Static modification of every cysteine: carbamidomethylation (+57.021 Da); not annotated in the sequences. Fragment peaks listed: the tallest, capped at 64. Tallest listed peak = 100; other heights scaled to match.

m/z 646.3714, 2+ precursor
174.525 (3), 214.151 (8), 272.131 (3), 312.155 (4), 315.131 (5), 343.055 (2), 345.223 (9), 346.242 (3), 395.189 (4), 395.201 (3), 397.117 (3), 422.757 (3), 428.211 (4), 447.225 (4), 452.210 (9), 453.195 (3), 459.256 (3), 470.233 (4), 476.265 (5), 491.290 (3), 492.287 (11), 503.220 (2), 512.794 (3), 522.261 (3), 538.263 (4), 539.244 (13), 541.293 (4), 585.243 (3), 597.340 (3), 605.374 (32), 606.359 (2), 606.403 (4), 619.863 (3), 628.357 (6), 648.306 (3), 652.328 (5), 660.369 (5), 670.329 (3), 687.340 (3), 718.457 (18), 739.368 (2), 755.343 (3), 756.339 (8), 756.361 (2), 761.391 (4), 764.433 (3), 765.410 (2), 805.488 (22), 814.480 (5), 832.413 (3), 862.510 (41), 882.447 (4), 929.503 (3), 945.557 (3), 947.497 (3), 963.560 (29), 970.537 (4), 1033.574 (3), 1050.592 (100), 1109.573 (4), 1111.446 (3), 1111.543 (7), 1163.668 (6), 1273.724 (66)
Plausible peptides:
1. QISTGSLLFIGR (0.99)
Modified residues: none
Theoretical neutral mass: 1290.7296 Da
Error: -1.0 ppm
Bond coverage: 9 of 11
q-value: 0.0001
Measured neutral mass: 1290.728 Da
Residues whose order the peaks leave open: I10-R12
What each peak is: a2 214.151, b3-NH3 312.155, y3 345.223, y8-H2O++ 422.757, y4 492.287, y5 605.374, y6 718.457, y7 805.488, y8 862.510, b9-H2O 929.503, y9 963.560, y10 1050.592, y11 1163.668

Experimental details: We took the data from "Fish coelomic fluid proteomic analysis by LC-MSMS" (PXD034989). The protein sample was treated with trypsin for digestion. The data come from timsTOF Pro.